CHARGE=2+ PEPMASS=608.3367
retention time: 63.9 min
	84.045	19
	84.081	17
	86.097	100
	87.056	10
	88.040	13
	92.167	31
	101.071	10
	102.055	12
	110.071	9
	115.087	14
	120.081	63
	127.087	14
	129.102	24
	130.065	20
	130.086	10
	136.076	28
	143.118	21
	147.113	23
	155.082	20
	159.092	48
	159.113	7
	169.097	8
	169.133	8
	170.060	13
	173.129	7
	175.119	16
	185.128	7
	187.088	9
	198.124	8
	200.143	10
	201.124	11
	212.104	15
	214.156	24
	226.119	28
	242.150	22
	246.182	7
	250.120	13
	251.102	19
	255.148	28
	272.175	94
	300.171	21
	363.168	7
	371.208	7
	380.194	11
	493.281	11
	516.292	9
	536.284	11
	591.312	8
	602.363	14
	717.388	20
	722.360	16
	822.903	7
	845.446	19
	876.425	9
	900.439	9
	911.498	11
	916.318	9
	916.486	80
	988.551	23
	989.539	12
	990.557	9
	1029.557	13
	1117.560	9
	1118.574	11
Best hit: WIAQDLSNLR
Chance of being right: 0.90
Mods: none
Elemental formula: C54H86N16O16
Calculated monoisotopic mass: 1214.6408 Da
Mass error: +14.9 ppm
Bonds covered: 5 of 9
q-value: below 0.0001
Taxon: Mus musculus
Order not fixed by the main ion series: W1-I2, L6-L9
Explained peaks:
84.045: immonium Q-NH3
86.097: immonium L/I
87.056: immonium N
88.040: immonium D
101.071: immonium Q
159.092: immonium W
175.119: y1
272.175: a2
300.171: b2
371.208: b3
602.363: y5
717.388: y6
845.446: y7
916.486: y8

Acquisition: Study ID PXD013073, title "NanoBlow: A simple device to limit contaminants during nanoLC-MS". Source organism: Mus musculus. The proteins underwent trypsin digestion. Note that the data were acquired on Q Exactive with HCD fragmentation.